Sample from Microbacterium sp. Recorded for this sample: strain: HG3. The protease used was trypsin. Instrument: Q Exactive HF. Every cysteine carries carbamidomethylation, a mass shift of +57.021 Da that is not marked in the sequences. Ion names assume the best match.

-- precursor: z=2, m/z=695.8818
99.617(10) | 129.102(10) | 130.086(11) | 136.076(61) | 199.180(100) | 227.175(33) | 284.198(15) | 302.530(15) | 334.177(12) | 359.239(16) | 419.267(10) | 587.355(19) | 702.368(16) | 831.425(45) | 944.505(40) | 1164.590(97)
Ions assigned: 136.08 [imm. Y], 199.18 [a2], 227.18 [b2], 284.20 [b3], 334.18 [internal LGY], 359.24 [y3], 587.36 [y5], 702.37 [y6], 831.43 [y7], 944.51 [y8], 1164.59 [y10]
Leading candidate: LLGYLQ(deam)DIDIAR (99%)
Formula: C63H103N15O20 | Calculated monoisotopic mass: 1389.7504 Da | Mass error: -1.0 ppm | Cleavages seen: 7 of 11 | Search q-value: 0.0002 | Source protein: 30S ribosomal protein S15 (rpsO, A0ACD4B244) | Protein positions: 66-77 | Stretches of unproven order: I8-D9, I10-R12